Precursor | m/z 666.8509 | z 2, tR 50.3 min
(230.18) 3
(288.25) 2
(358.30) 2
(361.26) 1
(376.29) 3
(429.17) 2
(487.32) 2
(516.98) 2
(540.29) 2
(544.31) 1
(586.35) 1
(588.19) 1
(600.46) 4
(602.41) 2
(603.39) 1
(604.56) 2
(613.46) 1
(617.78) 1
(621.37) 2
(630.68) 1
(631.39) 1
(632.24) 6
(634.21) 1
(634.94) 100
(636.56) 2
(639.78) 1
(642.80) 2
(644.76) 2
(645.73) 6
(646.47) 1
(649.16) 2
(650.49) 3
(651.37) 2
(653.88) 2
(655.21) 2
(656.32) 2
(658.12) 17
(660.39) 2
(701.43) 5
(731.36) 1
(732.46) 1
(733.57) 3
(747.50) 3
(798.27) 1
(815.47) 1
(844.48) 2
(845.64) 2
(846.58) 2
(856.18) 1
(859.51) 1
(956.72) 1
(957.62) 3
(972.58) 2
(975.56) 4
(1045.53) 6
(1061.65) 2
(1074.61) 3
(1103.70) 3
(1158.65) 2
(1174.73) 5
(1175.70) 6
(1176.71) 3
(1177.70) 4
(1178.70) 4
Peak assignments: 733.57 is y5, 975.56 is y7, 358.30 is b1, 600.46 is b3, 747.50 is b4, 1158.65 is b7, 957.62 is y7-H2O, 658.12 is p-H2O 2+
Likeliest peptide: [TMT6plex]-QLEM[Oxidation]WQPR, probability 0.90
Modifications: a TMT 6/10/11-plex tag on the N-terminus and oxidation on M4
Molecular formula: C56[13C]4H94N15[15N]O16S
Monoisotopic mass: 1331.6859 Da
Mass error: +1.0 ppm
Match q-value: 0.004
Species: Homo sapiens

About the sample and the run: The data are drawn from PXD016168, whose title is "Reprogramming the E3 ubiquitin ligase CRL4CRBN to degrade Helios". Derived from Homo sapiens. The sample: run type: fraction series; strain: Jurkat; material: cells; health: T-cell acute lymphoblastic leukemia cell line; time: 4 hours; tmt channels: vehicle (DMSO) x3, ALV1 1 µM, ALV2 1 µM; fraction: 17. The digesting enzyme was trypsin. Precursors were fragmented using CID; instrument: Orbitrap Fusion Lumos. Fragments were measured at unit resolution, so match them within 0.5 m/z.